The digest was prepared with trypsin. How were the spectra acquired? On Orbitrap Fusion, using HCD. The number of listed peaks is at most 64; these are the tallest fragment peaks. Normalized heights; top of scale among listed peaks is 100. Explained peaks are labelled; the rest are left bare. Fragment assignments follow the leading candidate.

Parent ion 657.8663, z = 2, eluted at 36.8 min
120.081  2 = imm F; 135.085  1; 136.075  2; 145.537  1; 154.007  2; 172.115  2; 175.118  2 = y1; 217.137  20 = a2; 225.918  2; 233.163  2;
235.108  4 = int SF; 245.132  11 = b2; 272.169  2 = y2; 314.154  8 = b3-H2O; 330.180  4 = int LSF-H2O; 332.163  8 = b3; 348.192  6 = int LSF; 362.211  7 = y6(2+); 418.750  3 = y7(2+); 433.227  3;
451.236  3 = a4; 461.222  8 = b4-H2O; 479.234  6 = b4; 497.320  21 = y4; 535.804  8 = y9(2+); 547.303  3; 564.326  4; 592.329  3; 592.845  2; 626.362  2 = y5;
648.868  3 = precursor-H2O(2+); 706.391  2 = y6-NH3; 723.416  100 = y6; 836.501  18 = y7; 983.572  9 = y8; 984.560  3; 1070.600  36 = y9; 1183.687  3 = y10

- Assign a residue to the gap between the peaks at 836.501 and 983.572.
  gap=147.071; residue=phenylalanine (F); residue mass=147.068

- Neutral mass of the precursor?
  With 1.00728 as the proton mass, (m/z − 1.00728) × 2 = 1313.718 Da.

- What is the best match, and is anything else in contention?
  1) MLSFLPEPKPR	firm

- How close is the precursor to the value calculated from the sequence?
  Error in ppm: +1.1 (calculated m/z 657.8656).

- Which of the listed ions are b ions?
  b2, b3 and b4.

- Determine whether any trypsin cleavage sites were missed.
  No site was missed.

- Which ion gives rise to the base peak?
  The identity of the m/z 723.416 peak is y6: the last 6 residues (PEPKPR), charge 1+.